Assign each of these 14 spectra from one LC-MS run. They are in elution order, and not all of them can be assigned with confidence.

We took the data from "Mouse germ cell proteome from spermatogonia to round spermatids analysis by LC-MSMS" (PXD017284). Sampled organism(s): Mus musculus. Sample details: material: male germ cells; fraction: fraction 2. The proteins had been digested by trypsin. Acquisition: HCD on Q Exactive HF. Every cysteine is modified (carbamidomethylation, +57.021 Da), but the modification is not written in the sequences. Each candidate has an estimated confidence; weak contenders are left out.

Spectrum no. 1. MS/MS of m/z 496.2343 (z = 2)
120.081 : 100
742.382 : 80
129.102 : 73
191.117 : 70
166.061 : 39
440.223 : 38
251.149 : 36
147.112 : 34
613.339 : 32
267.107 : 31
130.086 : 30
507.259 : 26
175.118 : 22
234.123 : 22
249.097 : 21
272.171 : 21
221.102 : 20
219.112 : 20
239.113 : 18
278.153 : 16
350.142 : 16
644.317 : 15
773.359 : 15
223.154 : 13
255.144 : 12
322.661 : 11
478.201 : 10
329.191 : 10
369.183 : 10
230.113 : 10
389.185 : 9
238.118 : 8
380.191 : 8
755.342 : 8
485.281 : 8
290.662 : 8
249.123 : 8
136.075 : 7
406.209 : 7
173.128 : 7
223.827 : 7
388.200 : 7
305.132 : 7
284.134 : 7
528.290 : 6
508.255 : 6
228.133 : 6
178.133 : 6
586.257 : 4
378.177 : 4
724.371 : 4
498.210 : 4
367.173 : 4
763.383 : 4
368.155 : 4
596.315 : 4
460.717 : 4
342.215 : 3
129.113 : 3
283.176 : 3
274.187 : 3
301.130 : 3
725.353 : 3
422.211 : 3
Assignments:
147.112 y1 +K
278.153 y2 +M
406.209 y3 +Q
507.259 y4 +T
644.317 y5 +H
322.661 y5 2+
773.359 y6 +E
460.717 y7 2+ +F
219.112 b2 +AF
586.257 b5 +EHT
129.102 y1-H2O
130.086 y1-NH3
388.200 y3-H2O
389.185 y3-NH3
755.342 y6-H2O
378.177 y6-H2O 2+
191.117 a2
350.142 int(EHT-H2O)
367.173 int(HTQ)
368.155 int(EHT)
498.210 int(HTQM)
120.081 Imm-F
Candidate sequences:
- AFEHTQMK (0.99)
Mass error: -5.3 ppm; Protein's organism: Mus musculus; Residues whose order the peaks leave open: none

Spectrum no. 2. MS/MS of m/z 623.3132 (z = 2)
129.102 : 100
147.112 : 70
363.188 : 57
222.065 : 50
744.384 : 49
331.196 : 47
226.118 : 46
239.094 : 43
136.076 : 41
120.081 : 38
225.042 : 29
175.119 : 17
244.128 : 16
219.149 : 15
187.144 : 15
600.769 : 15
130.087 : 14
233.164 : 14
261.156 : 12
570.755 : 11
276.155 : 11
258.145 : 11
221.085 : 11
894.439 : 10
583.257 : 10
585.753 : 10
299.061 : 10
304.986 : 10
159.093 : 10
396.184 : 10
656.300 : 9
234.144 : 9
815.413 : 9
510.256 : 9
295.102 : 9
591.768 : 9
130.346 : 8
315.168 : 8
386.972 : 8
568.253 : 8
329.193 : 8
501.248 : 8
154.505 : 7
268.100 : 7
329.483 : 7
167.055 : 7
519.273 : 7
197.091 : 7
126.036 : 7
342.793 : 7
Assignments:
147.112 y1 +K
234.144 y2 +S
331.196 y3 +P
519.273 y5 +ST
744.384 y7 +PQ
244.128 b2 +KD
501.248 b4 +WA
129.102 y1-H2O
130.087 y1-NH3
315.168 y6-H2O 2+
226.118 b2-H2O
159.093 Imm-W
Candidate sequences:
- KDWAPQSTPSK via the M+1 peak (0.99)
Protein's organism: Mus musculus; Residues whose order the peaks leave open: K1-D2, W3-A4, P5-Q6, S7-T8

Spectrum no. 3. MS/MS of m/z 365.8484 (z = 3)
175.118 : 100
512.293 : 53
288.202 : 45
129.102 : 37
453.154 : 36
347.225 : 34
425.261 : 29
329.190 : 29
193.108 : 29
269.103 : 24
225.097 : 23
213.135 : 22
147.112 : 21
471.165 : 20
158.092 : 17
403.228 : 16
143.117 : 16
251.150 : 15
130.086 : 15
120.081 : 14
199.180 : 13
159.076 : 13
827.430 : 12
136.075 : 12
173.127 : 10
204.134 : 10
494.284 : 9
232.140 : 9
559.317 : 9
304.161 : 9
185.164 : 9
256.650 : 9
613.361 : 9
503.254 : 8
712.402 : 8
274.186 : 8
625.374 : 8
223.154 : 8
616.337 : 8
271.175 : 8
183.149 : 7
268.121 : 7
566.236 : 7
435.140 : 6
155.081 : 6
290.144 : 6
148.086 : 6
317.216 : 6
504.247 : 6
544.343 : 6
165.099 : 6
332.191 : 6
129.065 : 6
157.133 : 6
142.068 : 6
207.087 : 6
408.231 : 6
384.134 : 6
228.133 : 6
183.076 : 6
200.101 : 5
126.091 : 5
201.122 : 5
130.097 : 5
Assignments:
175.118 y1 +R
288.202 y2 +L
425.261 y3 +H
213.135 y3 2+
512.293 y4 +S
256.650 y4 2+
625.374 y5 +L
712.402 y6 +S
827.430 y7 +N[Deamidated]
269.103 b2 +HM
384.134 b3 +N[Deamidated]
471.165 b4 +S
158.092 y1-NH3
271.175 y2-NH3
408.231 y3-NH3
494.284 y4-H2O
453.154 b4-H2O
566.236 b5-H2O
173.127 int(SL-CO)
201.122 int(SL)
207.087 int(SH-H2O)
223.154 int(HL-CO)
225.097 int(SH)
251.150 int(HL)
Candidate sequences:
- HMN[Deamidated]SLSHLR (0.99)
Mass error: -5.2 ppm; Protein's organism: Mus musculus; Residues whose order the peaks leave open: H1-M2

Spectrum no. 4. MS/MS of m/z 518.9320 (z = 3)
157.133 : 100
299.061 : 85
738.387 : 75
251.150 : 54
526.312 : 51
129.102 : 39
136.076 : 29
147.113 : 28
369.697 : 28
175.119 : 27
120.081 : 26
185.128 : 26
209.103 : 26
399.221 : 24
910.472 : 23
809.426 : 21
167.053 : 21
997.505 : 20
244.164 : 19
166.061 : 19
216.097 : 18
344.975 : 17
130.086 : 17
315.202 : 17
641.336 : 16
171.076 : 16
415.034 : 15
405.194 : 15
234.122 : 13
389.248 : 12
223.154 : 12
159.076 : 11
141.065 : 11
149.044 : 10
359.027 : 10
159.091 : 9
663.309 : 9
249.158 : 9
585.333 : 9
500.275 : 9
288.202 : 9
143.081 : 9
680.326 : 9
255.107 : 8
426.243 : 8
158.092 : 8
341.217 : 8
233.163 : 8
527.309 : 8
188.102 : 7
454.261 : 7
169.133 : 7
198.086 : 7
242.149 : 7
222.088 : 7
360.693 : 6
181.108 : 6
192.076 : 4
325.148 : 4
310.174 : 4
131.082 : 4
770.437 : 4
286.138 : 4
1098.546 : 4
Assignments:
175.119 y1 +R
288.202 y2 +L
389.248 y3 +T
526.312 y4 +H
641.336 y5 +N[Deamidated]
738.387 y6 +P
369.697 y6 2+
809.426 y7 +A
910.472 y8 +T
997.505 y9 +S
1098.546 y10 +T
185.128 b2 +AL
242.149 b3 +G
158.092 y1-NH3
360.693 y6-H2O 2+
157.133 a2
Candidate sequences:
- ALGTNTSTAPN[Deamidated]HTLR (0.99)
Mass error: -3.6 ppm; Protein's organism: Mus musculus; Residues whose order the peaks leave open: A1-L2, T4-N5

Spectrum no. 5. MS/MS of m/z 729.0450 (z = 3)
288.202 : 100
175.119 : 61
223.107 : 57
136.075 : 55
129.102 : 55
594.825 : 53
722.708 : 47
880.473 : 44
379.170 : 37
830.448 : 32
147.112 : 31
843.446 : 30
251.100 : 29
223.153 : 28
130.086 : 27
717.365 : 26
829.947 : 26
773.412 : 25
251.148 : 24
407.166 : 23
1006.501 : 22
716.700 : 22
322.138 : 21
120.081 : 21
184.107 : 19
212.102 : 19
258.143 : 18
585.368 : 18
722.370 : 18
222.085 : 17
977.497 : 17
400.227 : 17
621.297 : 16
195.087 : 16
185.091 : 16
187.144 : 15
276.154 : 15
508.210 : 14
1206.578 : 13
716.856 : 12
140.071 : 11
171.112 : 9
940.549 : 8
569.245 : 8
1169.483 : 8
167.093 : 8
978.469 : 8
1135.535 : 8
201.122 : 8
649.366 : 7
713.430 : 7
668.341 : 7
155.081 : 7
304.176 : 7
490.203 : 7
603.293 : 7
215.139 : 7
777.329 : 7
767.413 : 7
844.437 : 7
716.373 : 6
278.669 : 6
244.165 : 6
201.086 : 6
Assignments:
175.119 y1 +R
400.227 y3 +PQ
278.669 y4 2+ +R
594.825 y9 2+
716.856 y11 2+ +ED
773.412 y12 2+ +L
829.947 y13 2+ +L
880.473 y14 2+ +T
977.497 y16 2+ +GH
668.341 y5-NH3
767.413 y6-NH3
212.102 b2-H2O
407.166 b4-NH3
508.210 b5-NH3
621.297 b6-NH3
978.469 b9-NH3
722.370 p-H2O 3+
722.708 p-NH3 3+
136.075 Imm-Y
830.448 y13 2+ isotope
Candidate sequences:
- QTGHTLLEDYQIVERPQR via the M+2 peak (0.99)
Protein's organism: Mus musculus; Residues whose order the peaks leave open: Q1-T2, G3-H4, E8-D9, Y10-E14, P16-Q17

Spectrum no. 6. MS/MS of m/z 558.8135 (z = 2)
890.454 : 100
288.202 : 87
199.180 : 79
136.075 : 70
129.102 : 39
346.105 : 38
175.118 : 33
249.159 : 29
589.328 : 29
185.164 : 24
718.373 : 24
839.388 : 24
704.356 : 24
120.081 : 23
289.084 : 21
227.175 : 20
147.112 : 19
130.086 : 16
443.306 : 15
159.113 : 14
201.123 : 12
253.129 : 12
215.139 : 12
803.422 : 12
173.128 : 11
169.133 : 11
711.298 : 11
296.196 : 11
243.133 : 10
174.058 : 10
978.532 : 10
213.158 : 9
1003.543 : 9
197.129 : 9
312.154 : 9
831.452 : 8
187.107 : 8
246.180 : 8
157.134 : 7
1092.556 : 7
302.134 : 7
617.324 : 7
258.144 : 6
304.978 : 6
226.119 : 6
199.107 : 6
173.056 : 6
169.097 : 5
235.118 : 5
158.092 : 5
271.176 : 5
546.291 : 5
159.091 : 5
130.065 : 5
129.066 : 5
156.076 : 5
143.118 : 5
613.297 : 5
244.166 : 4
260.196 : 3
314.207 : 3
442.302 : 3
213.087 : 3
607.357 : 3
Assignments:
175.118 y1 +R
288.202 y2 +L
589.328 y5 +SVD
704.356 y6 +N[Deamidated]
803.422 y7 +V
890.454 y8 +S
1003.543 y9 +I
227.175 b2 +II
314.207 b3 +S
158.092 y1-NH3
271.176 y2-NH3
296.196 b3-H2O
199.180 a2
302.134 int(SVN[Deamidated])
Candidate sequences:
- IISVN[Deamidated]SVDLR (0.99)
Mass error: -5.5 ppm; Protein's organism: Mus musculus; Residues whose order the peaks leave open: S6-D8

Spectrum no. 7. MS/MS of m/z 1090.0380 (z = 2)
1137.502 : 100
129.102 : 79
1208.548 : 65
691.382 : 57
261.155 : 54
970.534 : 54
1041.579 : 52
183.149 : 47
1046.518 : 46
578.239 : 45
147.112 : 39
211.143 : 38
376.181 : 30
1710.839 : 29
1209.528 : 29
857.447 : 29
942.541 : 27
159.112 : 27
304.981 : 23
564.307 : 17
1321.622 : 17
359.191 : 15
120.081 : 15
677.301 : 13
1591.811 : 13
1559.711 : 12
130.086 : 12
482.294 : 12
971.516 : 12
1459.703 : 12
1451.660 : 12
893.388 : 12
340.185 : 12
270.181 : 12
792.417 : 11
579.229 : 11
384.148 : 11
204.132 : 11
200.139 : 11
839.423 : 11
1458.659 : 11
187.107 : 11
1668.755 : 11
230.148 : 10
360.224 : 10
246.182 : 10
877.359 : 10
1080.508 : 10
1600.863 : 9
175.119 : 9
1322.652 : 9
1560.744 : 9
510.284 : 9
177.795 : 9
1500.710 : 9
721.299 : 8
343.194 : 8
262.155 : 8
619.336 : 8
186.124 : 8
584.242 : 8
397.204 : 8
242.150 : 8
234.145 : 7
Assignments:
147.112 y1 +K
204.132 y2 +G
261.155 y3 +G
376.181 y4 +D
578.239 y6 +SD
677.301 y7 +V
893.388 y9 +SE
1137.502 y11 +PF
1208.548 y12 +A
1321.622 y13 +L
1458.659 y14 +H
1559.711 y15 +T
230.148 b2 +TK
359.191 b3 +E
619.336 b5 +IF
857.447 b7 +TH
970.534 b8 +L
1041.579 b9 +A
129.102 y1-H2O
130.086 y1-NH3
186.124 y2-H2O
187.107 y2-NH3
792.417 b14-NH3 2+
942.541 a8
120.081 Imm-F
Candidate sequences:
- TKEIFTHLAPFSEVSDDGGK via the M+1 peak (0.99)
Protein's organism: Mus musculus; Residues whose order the peaks leave open: T1-K2, I4-F5, P10-F11, S12-E13, S15-D16

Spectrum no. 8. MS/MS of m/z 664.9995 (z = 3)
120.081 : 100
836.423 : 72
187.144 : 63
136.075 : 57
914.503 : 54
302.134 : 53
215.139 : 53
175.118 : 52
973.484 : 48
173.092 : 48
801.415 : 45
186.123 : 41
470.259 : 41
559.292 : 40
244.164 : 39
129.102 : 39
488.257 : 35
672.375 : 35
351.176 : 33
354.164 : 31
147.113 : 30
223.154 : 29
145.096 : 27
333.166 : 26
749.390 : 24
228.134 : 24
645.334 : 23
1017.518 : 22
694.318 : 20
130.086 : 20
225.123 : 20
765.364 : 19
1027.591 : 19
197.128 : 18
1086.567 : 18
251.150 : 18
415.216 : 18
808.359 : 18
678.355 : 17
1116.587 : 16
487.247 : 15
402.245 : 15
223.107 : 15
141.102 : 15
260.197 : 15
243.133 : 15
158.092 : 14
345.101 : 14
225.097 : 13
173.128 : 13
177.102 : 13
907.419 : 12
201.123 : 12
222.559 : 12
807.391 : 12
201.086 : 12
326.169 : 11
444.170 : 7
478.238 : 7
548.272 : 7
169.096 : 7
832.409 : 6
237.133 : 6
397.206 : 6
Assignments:
175.118 y1 +R
402.245 y4 +VGA
678.355 y6 +FE
749.390 y7 +A
836.423 y8 +S
973.484 y9 +H
487.247 y9 2+
1086.567 y10 +L
765.364 y14 2+
548.272 y15 3+ +I
351.176 b3 +NVH
694.318 b6 +IN[Deamidated]D
808.359 b7 +N
907.419 b8 +V
158.092 y1-NH3
478.238 y9-H2O 2+
333.166 b3-H2O
186.123 a2
228.134 int(VGA)
345.101 int(N[Deamidated]DN)
444.170 int(N[Deamidated]DNV)
120.081 Imm-F
Candidate sequences:
- NVHIN[Deamidated]DNVLHSAFEVGAR (0.85)
- NVHINDN[Deamidated]VLHSAFEVGAR (0.10)
Mass error: -2.3 ppm; Protein's organism: Mus musculus; Residues whose order the peaks leave open: N1-H3, N5-D6, F13-E14, V15-A17

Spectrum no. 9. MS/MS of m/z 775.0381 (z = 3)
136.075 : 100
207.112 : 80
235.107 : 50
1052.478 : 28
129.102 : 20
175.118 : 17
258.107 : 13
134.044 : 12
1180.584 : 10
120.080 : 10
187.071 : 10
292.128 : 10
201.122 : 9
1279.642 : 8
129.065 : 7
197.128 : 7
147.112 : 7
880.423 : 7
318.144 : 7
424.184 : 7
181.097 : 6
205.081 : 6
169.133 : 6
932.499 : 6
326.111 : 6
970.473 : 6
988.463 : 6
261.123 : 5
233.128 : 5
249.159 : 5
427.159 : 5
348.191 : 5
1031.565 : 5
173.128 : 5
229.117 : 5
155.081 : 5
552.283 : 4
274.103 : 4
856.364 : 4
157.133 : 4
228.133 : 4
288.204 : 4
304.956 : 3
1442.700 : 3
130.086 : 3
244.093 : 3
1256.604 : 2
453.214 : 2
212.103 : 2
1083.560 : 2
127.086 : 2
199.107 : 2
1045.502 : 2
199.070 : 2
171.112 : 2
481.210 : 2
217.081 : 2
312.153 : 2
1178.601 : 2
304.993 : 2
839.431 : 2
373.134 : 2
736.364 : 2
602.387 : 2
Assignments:
134.044 y1 +D
205.081 y2 +A
856.364 y9
1052.478 y11 +PV
1180.584 y12 +K
1279.642 y13 +V
1442.700 y14 +Y
880.423 y17 2+ +GPY
988.463 y19 2+ +SE
235.107 b2 +AY
348.191 b3 +L
187.071 y2-H2O
244.093 y3-H2O
207.112 a2
127.086 int(GP-CO)
129.065 int(GA)
155.081 int(GP)
169.133 int(PV-CO)
171.112 int(VA)
173.128 int(LS-CO)
197.128 int(PV)
199.070 int(SE-H2O)
201.122 int(LS)
217.081 int(SE)
233.128 int(PY-CO)
261.123 int(PY)
274.103 int(SEG)
318.144 int(GPY)
424.184 int(PYY)
481.210 int(GPYY)
136.075 Imm-Y
Candidate sequences:
- AYLSEGPYYVKPVATTAVEGAD with a sodium ion in place of a proton (+21.982 Da); the site is not settled (0.40)

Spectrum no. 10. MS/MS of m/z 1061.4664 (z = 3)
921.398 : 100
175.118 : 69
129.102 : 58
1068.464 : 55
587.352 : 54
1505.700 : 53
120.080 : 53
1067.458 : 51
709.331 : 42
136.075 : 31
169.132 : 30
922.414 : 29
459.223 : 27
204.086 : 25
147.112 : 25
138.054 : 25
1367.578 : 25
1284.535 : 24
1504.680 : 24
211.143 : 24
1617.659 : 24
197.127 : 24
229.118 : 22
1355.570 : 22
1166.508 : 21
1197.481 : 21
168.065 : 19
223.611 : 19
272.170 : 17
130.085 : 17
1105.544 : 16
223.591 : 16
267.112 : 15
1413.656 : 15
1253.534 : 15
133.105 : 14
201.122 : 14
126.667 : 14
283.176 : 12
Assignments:
175.118 y1 +R
921.398 y8
1068.464 y9 +F
1284.535 y11 +SE
1355.570 y12 +A
1617.659 y14 +FD
1166.508 b11
1253.534 b12 +S
1367.578 b13 +N
169.132 int(PV-CO)
197.127 int(PV)
459.223 int(PVFD)
120.080 Imm-F
136.075 Imm-Y
Candidate sequences:
- KGSQMSTDTMVSNPVFDASEFPDNYEAGR via the M+2 peak (0.90)
Protein's organism: Mus musculus; Residues whose order the peaks leave open: K1-V11, P14-V15, F16-D17, S19-E20, P22-G28

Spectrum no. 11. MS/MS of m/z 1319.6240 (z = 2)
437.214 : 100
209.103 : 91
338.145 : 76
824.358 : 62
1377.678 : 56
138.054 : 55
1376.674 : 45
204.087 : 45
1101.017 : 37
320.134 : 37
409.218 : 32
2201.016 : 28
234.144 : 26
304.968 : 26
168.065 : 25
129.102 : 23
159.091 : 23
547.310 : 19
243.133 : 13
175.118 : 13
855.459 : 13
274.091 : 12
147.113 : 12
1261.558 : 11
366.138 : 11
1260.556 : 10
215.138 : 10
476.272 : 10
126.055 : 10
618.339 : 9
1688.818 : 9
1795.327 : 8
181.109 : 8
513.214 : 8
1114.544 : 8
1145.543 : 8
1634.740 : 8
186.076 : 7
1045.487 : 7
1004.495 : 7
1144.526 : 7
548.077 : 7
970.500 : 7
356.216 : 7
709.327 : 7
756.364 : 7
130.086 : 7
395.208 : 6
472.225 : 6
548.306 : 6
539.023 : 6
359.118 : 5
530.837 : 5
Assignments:
147.113 y1 +K
234.144 y2 +S
476.272 y4 +LE
547.310 y5 +A
618.339 y6 +A
1004.495 y9 +AQ[Deamidated]W
1377.678 y12 +PFE
1688.818 y15 +PVD
2201.016 y20
1101.017 y20 2+
209.103 b2 +HA
338.145 b3 +E
437.214 b4 +V
1145.543 b11
1260.556 b12 +D
129.102 y1-H2O
130.086 y1-NH3
320.134 b3-H2O
181.109 a2
409.218 a4
215.138 int(LE-CO)
243.133 int(LE)
513.214 int(PPGTC)
159.091 Imm-W
1261.558 b12 isotope
Candidate sequences:
- HAEVPPGTCPVDPFEAQ[Deamidated]WAALESK via the M+1 peak (0.65)
- HAEVPPGTCPVDPFEAQWAALESK via the M+2 peak (0.20)
Protein's organism: Mus musculus

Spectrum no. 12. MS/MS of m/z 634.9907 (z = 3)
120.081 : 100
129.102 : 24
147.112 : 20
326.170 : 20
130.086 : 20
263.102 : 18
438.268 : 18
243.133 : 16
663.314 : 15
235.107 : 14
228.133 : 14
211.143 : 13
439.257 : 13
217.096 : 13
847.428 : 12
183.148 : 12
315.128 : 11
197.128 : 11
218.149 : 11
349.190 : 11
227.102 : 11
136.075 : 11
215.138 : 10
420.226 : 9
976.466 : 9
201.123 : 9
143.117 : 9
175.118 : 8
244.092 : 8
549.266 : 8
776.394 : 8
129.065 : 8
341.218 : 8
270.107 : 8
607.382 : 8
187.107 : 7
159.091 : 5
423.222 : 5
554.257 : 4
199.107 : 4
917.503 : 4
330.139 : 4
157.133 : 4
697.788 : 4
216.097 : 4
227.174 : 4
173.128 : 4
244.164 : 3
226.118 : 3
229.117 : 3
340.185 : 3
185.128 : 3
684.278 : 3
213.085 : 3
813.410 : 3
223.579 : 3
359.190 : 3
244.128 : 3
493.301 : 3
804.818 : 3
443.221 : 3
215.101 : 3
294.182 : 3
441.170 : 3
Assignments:
147.112 y1 +K
218.149 y2 +A
349.190 y3 +M
420.226 y4 +A
549.266 y5 +E
663.314 y6 +N
776.394 y7 +L
847.428 y8 +A
976.466 y9 +E
129.065 b2 +GA
330.139 b4 +NS
813.410 b8
129.102 y1-H2O
130.086 y1-NH3
201.123 y2-NH3
441.170 b5-NH3
554.257 b6-NH3
315.128 int(NEA)
443.221 int(NSQL)
Candidate sequences:
- GANSQLLEIEALNEAMAK via the M+1 peak (0.99)
Protein's organism: Mus musculus; Residues whose order the peaks leave open: G1-A2, N3-S4, Q5-E8

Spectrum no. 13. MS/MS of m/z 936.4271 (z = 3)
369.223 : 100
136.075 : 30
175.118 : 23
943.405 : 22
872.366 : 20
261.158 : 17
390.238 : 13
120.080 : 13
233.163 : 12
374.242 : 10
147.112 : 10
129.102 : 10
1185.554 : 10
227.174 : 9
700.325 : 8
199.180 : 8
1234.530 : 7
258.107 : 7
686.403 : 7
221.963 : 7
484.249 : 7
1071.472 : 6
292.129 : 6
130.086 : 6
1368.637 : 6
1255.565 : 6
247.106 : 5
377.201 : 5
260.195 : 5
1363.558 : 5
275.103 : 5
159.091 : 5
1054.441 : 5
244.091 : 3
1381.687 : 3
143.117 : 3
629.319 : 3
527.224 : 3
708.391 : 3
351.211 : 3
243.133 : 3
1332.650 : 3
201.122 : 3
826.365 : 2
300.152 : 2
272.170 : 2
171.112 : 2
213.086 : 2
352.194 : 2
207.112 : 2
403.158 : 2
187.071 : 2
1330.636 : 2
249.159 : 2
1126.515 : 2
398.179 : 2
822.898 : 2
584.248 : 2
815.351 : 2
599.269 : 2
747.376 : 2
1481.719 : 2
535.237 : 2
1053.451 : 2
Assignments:
175.118 y1 +R
272.170 y2 +P
369.223 y3 +P
484.249 y4 +D
599.269 y5 +D
700.325 y6 +T
815.351 y7 +D
872.366 y8 +G
943.405 y9 +A
1071.472 y10 +Q
1234.530 y11 +Y
1363.558 y12 +E
261.158 b2 +FI
374.242 b3 +L
747.376 b6 +VNC
1330.636 b11
351.211 y3-H2O
352.194 y3-NH3
1053.451 y10-H2O
1054.441 y10-NH3
527.224 y10-H2O 2+
233.163 a2
143.117 int(GI-CO)
171.112 int(GI)
187.071 int(EG)
199.180 int(IL-CO)
213.086 int(DP)
227.174 int(IL)
243.133 int(IE)
244.091 int(NE)
292.129 int(YQ)
300.152 int(EGI)
398.179 int(PWN)
120.080 Imm-F
136.075 Imm-Y
159.091 Imm-W
Candidate sequences:
- FILVNCPWNEGIEYQAGDTDDPPR via the M+1 peak (0.99)
Residues whose order the peaks leave open: F1-I2, V4-C6, P7-G11

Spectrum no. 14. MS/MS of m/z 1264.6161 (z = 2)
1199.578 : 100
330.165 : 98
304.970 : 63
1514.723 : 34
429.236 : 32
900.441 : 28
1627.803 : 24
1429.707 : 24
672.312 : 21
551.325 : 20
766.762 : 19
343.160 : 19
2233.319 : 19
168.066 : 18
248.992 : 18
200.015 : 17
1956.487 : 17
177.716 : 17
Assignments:
551.325 y5
1199.578 y11
1514.723 y14 +SVE
1627.803 y15 +I
330.165 b3 +TDL
429.236 b4 +V
672.312 b6 +QD
900.441 b8 +VE
343.160 int(VQD)
Candidate sequences:
- TDLVQDVEISVEPSDAFMFSGLK via the M+1 peak (0.90)
Protein's organism: Mus musculus; Residues whose order the peaks leave open: T1-L3, Q5-D6, V7-E8, S10-E12, P13-M18, F19-K23